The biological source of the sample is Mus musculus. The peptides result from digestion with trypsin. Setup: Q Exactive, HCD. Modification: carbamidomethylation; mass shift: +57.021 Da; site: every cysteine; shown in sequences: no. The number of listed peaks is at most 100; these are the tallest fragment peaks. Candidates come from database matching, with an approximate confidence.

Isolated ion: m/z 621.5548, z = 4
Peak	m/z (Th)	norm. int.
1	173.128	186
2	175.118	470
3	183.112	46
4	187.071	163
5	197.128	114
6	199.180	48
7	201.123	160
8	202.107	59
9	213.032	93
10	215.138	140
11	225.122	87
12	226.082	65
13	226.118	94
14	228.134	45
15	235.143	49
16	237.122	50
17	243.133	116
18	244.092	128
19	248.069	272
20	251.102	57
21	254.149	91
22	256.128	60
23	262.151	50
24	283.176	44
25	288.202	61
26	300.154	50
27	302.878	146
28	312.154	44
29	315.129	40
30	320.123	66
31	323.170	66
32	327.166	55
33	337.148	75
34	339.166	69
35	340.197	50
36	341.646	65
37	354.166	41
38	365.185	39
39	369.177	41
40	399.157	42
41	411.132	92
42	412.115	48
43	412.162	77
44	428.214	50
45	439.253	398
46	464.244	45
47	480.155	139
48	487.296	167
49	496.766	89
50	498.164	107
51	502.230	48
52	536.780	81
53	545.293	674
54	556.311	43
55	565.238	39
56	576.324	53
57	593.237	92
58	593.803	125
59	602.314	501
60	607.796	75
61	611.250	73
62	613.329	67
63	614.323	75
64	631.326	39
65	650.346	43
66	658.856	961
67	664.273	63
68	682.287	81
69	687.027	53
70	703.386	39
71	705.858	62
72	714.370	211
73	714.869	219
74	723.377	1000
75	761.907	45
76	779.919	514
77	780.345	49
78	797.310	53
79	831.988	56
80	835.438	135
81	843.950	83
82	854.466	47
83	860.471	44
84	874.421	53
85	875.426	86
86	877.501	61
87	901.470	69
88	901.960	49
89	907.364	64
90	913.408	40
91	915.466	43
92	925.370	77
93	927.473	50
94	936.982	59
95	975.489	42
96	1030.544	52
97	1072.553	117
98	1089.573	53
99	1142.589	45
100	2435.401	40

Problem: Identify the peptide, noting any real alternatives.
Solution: {"SCYSLADQLELNPDFSRPSKR": "confident"}

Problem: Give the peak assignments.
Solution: y12++ at 723.377 | y11++ at 658.856 | y9++ at 545.293 | y13++ at 779.919 | y10++ at 602.314 | y1 at 175.118 | y7++ at 439.253 | b2 at 248.069 | y12-NH3++ at 714.869 | y12-H2O++ at 714.370 | SL-CO internal at 173.128 | y4 at 487.296 | AD internal at 187.071 | SL internal at 201.123 | y5+++ at 215.138 | b4-H2O at 480.155 | y14-NH3++ at 835.438 | DQ internal at 244.092 | y10-NH3++ at 593.803 | y9-NH3 at 1072.553 | LE internal at 243.133 | b4 at 498.164 | b3 at 411.132 | b5-H2O at 593.237 | y8++ at 496.766 | LE-H2O internal at 225.122 | y14++ at 843.950 | b6 at 682.287 | y9-NH3++ at 536.780 | b8 at 925.370 | b5 at 611.250 | y15++ at 901.470 | b8-H2O at 907.364 | b6-H2O at 664.273 | y7 at 877.501 | y16++ at 936.982 | YS internal at 251.102 | b7 at 797.310 | y9 at 1089.573 | LADQ internal at 428.214 | LAD internal at 300.154 | SL-H2O internal at 183.112 | LN internal at 228.134 | y7-NH3 at 860.471 | y11-NH3++ at 650.346 | y8-NH3 at 975.489 | ADQ internal at 315.129

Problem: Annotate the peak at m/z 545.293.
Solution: You are looking at y9++ at m/z 545.293, which corresponds to the last 9 residues (PDFSRPSKR), charge 2+.

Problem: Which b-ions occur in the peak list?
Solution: b2, b3, b4, b5, b6, b7 and b8.